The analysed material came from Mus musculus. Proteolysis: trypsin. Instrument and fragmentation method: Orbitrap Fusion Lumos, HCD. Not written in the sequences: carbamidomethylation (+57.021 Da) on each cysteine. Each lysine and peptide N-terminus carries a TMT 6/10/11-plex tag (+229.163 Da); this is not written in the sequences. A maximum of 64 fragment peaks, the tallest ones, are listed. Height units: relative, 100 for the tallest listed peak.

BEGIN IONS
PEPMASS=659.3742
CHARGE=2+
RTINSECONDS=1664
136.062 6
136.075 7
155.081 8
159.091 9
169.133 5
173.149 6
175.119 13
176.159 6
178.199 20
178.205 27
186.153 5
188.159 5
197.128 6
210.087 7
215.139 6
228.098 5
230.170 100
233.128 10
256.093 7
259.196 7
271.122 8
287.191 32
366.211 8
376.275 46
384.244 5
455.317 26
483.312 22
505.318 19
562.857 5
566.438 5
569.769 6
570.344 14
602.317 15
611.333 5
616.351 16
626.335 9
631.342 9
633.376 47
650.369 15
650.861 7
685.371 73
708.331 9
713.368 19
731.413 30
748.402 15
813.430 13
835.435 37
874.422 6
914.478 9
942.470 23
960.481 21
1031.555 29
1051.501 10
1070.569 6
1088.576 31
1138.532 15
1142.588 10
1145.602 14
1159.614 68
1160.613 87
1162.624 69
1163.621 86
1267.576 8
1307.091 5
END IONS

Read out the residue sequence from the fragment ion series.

A precursor at m/z 659.3742 with charge 2+ means a neutral mass of 1316.734 Da.

Reading from the C-terminal end, the y series starts at water plus a proton (19.018):
y1 376.275: +357.257 = K(+229.16)
y2 505.318: +129.043 = E
y3 633.376: +128.058 = Q
y4 748.402: +115.026 = D
y5 835.435: +87.033 = S
y7 1031.555: +196.120 = possibly P + V
MH+ - last y ion: 286.19 = G with the terminal +229.16

b series from the N-terminal end, starting value H+ (1.007):
b1 287.191: +286.184 = G with the terminal +229.16
b2 384.244: +97.053 = P
b3 483.312: +99.068 = V
b4 570.344: +87.032 = S
b5 685.371: +115.027 = D
b6 813.430: +128.059 = Q
b7 942.470: +129.040 = E
Beyond the last b ion, up to the whole peptide (MH+, less water): 357.26 = K(+229.16)

The peptide in the match is GPVSDQEK, at 1316.734 Da by calculation.

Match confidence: almost certain, 99%
Labelled peaks: whole tag = 230.170, b(5) = 685.371, y(3) = 633.376, y(1) = 376.275, y(5) = 835.435, b(1) = 287.191, y(7) = 1031.555, a(3) = 455.317, b(7) = 942.470, b(3) = 483.312, y(2) = 505.318, y(3)-NH3 = 616.351, y(4) = 748.402, precursor-H2O++ = 650.369, b(4) = 570.344, b(6) = 813.430, a(7) = 914.478, precursor-NH3++ = 650.861, a(1) = 259.196, b(2) = 384.244